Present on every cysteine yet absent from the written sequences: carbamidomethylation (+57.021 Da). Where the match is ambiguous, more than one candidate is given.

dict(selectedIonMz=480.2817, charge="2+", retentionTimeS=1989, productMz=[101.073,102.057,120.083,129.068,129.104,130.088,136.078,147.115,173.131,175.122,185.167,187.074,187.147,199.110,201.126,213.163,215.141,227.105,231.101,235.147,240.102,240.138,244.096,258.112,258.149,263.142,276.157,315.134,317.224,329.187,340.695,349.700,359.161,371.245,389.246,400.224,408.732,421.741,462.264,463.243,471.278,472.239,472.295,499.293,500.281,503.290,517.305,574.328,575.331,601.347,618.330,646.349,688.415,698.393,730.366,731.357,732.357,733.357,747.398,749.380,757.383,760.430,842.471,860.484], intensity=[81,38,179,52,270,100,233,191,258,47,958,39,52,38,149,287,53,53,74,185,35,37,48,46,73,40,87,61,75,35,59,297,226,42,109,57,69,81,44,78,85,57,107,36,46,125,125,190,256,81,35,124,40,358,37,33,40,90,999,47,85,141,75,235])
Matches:
  VLTEQIEK - 0.99
Molecular formula: C42H74N10O15
Calculated monoisotopic mass: 958.5335 Da
Precursor mass error: +16.0 ppm
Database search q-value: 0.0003
Stretches of unproven order: none
Fragment assignments:
ion	m/z
y_1	147.12
y_2	276.16
y_3	389.25
y_4	517.31
y_5	646.35
y_6	747.40
y_7	860.48
b_2	213.16
y_1-H2O	129.10
y_1-NH3	130.09
y_2-H2O	258.15
y_4-H2O	499.29
y_4-NH3	500.28
y_6-NH3	730.37
y_7-H2O	842.47
y_7-H2O²⁺	421.74
a_2	185.17
precursor-H2O²⁺	471.28
int(LT-CO)	187.15
int(LT)	215.14
int(TE)	231.10
int(EQ-H2O)	240.10
int(EQ)	258.11
int(TEQ)	359.16
imm(Q)	101.07
imm(E)	102.06

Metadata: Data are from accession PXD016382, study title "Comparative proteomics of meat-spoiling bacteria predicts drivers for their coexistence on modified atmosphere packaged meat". Recorded for this sample: material: bacterial cells; medium: meat simulation medium; time: exponential growth phase. The protease here was trypsin. Setup: Q Exactive HF-X, HCD.